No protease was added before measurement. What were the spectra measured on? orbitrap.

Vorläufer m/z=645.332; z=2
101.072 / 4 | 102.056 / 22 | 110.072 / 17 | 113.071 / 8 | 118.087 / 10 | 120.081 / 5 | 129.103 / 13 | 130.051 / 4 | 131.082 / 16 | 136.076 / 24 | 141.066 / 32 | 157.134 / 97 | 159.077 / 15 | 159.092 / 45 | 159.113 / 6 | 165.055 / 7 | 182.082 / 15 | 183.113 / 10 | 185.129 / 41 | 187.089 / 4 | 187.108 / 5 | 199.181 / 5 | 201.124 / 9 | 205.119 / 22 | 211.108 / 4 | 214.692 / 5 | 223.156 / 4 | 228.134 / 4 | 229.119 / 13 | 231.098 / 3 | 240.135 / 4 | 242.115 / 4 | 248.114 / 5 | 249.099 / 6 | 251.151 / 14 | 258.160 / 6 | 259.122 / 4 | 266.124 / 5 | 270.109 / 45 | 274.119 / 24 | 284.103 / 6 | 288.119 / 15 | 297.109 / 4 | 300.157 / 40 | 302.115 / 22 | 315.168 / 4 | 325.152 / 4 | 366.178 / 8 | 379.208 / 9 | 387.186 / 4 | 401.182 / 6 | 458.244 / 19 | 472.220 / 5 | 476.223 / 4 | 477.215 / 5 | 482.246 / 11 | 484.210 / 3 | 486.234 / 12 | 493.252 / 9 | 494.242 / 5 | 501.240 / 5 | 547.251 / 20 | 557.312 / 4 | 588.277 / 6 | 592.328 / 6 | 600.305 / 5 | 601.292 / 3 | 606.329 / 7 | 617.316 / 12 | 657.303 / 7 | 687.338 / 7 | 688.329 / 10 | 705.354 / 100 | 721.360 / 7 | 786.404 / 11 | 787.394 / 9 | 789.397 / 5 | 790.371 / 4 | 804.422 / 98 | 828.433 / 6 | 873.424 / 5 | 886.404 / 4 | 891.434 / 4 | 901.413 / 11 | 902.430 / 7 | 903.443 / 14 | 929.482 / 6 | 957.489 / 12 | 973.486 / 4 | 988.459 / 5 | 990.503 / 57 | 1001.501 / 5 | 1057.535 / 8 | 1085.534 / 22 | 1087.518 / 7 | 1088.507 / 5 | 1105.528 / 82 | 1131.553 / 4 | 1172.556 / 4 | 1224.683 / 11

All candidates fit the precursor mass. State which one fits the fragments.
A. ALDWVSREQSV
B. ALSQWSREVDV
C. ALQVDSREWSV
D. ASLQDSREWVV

Option A. Matched fragment ions of the b and y series: 13 for A, 6 for B, 6 for C and 3 for D.

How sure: very high, 99%
Matched peaks: y1 = 118.087; y2 = 205.119; y6 = 705.354; y7 = 804.422; y8 = 990.503; y9 = 1105.528; b2 = 185.129; b3 = 300.157; b4 = 486.234; b7 = 828.433; b8 = 957.489; b9 = 1085.534; b10 = 1172.556; y2-H2O = 187.108; y3-H2O = 315.168; y5-H2O = 600.305; y5-NH3 = 601.292; y6-H2O = 687.338; y6-NH3 = 688.329; y7-H2O = 786.404; y7-NH3 = 787.394; y8-NH3 = 973.486; y9-H2O = 1087.518; y9-NH3 = 1088.507; a2 = 157.134; a4 = 458.244; a8 = 929.482; int. LD-CO = 201.124; int. LD = 229.119; int. DW-CO = 274.119; int. DW = 302.115; int. DWV = 401.182; int. SREQ = 501.240; immonium Q = 101.072; immonium E = 102.056; immonium W = 159.092